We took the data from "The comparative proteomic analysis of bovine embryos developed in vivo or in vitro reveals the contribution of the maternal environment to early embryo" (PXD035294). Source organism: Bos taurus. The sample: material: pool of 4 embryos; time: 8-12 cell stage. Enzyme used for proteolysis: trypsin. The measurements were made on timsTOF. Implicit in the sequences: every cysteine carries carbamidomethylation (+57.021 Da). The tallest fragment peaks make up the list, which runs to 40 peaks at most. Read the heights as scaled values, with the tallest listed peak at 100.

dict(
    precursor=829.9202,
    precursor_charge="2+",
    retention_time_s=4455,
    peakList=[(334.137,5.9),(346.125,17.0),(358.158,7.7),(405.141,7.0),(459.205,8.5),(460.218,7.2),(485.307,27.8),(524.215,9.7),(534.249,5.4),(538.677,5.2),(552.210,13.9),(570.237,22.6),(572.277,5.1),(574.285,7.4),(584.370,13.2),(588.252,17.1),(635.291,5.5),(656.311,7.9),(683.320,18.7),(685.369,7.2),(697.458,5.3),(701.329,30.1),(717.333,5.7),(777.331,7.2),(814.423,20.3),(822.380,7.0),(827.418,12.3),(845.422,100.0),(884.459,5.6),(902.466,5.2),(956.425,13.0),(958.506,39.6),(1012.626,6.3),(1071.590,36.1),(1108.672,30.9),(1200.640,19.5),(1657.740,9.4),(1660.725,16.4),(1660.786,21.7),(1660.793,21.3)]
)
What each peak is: 534.249 -> y4, 635.291 -> y5 +T, 845.422 -> y7 +PL, 958.506 -> y8 +L, 1071.590 -> y9 +L, 1200.640 -> y10 +E, 346.125 -> b3 +ETD, 459.205 -> b4 +L, 588.252 -> b5 +E, 701.329 -> b6 +L, 814.423 -> b7 +L, 827.418 -> y7-H2O, 570.237 -> b5-H2O, 683.320 -> b6-H2O, 358.158 -> int DLE
Candidate peptides:
#1 ETDLELLPLTEEEK (99%)
Monoisotopic mass: 1657.8298 Da; Error: -2.4 ppm; Backbone bonds with an ion: 7 of 13; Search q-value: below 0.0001; Observed mass: 1657.826 Da; Stretches of unproven order: E1-D3, P8-L9, E11-K14